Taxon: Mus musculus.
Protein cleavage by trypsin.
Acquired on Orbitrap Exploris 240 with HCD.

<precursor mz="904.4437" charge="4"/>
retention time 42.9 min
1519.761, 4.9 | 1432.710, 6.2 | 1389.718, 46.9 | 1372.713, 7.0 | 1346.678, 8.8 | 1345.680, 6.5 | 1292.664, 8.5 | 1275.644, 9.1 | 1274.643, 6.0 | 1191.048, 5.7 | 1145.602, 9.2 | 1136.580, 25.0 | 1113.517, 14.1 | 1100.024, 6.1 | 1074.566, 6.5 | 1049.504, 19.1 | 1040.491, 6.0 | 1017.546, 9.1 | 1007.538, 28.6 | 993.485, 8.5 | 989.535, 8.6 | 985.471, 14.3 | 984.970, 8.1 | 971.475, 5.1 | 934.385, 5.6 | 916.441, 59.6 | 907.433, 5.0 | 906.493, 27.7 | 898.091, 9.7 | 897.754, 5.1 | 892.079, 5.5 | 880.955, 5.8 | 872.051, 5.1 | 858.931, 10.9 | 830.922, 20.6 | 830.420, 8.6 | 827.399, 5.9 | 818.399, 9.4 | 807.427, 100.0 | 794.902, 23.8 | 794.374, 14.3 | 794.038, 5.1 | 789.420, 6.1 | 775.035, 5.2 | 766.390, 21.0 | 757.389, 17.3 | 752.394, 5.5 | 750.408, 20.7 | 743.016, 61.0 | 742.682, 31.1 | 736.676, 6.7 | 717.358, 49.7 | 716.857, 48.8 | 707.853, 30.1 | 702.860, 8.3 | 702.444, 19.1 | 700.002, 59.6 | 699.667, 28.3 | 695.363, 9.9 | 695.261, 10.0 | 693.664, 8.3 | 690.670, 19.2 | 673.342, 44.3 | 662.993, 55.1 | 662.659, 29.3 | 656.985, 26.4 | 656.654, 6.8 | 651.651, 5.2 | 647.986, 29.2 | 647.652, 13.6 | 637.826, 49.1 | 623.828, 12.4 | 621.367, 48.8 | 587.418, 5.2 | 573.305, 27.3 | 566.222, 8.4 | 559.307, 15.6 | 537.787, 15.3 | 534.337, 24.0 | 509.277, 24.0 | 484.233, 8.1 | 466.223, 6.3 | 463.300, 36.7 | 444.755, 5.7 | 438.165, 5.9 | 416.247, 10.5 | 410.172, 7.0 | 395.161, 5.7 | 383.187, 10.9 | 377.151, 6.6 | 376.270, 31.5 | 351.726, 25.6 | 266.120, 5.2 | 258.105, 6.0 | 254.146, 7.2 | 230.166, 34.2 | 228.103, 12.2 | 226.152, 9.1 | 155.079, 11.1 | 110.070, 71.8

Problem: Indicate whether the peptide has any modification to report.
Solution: Yes, namely a TMT 6/10/11-plex tag on the N-terminus, a TMT 6/10/11-plex tag on K1 and a TMT 6/10/11-plex tag on K30.

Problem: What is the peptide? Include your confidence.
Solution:
1. (+229.16)-K(+229.16)DEGEGAEASVGAGDHQEPGVETVGESASK(+229.16) 0.99

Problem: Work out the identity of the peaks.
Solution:
* 807.427 = y6
* 110.070 = H immonium
* 743.016 = b18^3 M+1
* 916.441 = b15^2
* 700.002 = b17^3 M+1
* 717.358 = b10^2 M+1
* 637.826 = b8^2
* 621.367 = y4
* 716.857 = b10^2
* 1389.718 = y12
* 673.342 = b9^2
* 463.300 = y2
* 230.166 = intact tag
* 376.270 = y1
* 742.682 = b18^3
* 707.853 = b10-H2O^2
* 1007.538 = y8
* 699.667 = b17^3
* 906.493 = y7
* 573.305 = b7^2
* 656.985 = b16^3
* 351.726 = b2^2
* 1136.580 = y9
* 534.337 = y3
* 509.277 = b5^2
* 794.902 = b12^2
* 766.390 = b11^2
* 750.408 = y5
* 702.444 = b2
* 757.389 = b11-H2O^2
* 537.787 = b6^2
* 985.471 = b16^2 M+1
* 794.374 = b20^3 M+1
* 1113.517 = b18^2
* 155.079 = int(PG)
* 383.187 = int(EPGV)
* 858.931 = b14^2
* 416.247 = b3^2
* 695.363 = y12^2
* 1145.602 = b7
* 1017.546 = b5
* 1275.644 = y11-NH3
* 1346.678 = b9 M+1
* 830.420 = b13^2
* 989.535 = y8-H2O
* 1292.664 = y11
* 484.233 = int(PGVET)
* 984.970 = b16^2
* 254.146 = int(PGV)
* 377.151 = int(HQE-H2O)
* 1345.680 = b9
* 1074.566 = b6
* 1432.710 = b10
* 789.420 = y6-H2O
* 1274.643 = b8
* 1040.491 = b17-NH3^2
* 258.105 = int(QE)
* 438.165 = int(GDHQ)
* 395.161 = int(HQE)
* 444.755 = b4^2
* 587.418 = b1
* 266.120 = int(HQ)
* 775.035 = b19^3
* 794.038 = b20^3
* 907.433 = b15-H2O^2

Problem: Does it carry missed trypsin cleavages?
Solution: The missed-cleavage count is 1, with no cut after K1.

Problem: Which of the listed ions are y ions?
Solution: y1, y2, y3, y4, y5, y6, y7, y8, y9, y11 and y12.

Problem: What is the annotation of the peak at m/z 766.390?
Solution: m/z 766.390 corresponds to b11^2, i.e. the first 11 residues (KDEGEGAEASV), charge 2+.

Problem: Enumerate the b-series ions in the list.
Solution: b1, b2, b3, b4, b5, b6, b7, b8, b9, b10, b11, b12, b13, b14, b15, b16, b17, b18, b19 and b20.